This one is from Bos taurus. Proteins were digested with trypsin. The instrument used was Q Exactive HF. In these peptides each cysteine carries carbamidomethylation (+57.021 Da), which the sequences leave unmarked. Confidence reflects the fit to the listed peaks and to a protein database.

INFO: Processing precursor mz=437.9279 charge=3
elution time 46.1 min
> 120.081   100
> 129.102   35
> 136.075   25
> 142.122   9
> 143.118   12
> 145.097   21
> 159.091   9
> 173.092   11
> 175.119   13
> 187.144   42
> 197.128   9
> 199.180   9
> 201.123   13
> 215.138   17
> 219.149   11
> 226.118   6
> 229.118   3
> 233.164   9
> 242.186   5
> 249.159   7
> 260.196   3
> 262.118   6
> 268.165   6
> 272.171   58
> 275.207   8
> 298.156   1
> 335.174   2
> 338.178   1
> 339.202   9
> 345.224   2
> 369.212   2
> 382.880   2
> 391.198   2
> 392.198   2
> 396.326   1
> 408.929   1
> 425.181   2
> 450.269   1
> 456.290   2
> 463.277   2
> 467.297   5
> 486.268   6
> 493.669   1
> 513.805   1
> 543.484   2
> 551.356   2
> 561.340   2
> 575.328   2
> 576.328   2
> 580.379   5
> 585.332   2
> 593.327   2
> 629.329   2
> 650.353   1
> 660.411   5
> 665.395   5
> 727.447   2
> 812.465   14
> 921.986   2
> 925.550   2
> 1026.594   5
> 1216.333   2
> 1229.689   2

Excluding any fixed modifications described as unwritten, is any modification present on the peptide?
No, none to report.

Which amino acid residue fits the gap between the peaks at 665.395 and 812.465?
Subtraction gives 147.070, which matches the residue mass of phenylalanine (F) (147.068).

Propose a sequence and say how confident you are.
LTATIFNYLKK
Reliability: very strong

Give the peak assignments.
m/z 120.081: immonium F
m/z 129.102: y1-H2O+
m/z 136.075: immonium Y
m/z 145.097: TA-CO internal
m/z 173.092: TA internal
m/z 187.144: a2+
m/z 197.128: b2-H2O+
m/z 215.138: b2+
m/z 242.186: LK internal
m/z 262.118: FN internal
m/z 268.165: b3-H2O+
m/z 275.207: y2+
m/z 369.212: b4-H2O+
m/z 391.198: NYL internal
m/z 425.181: FNY internal
m/z 463.277: y7++
m/z 513.805: y8++
m/z 551.356: y4+
m/z 665.395: y5+
m/z 812.465: y6+
m/z 925.550: y7+
m/z 1026.594: y8+

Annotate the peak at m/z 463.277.
What appears at m/z 463.277 is y7++, namely the last 7 residues (IFNYLKK), charge 2+.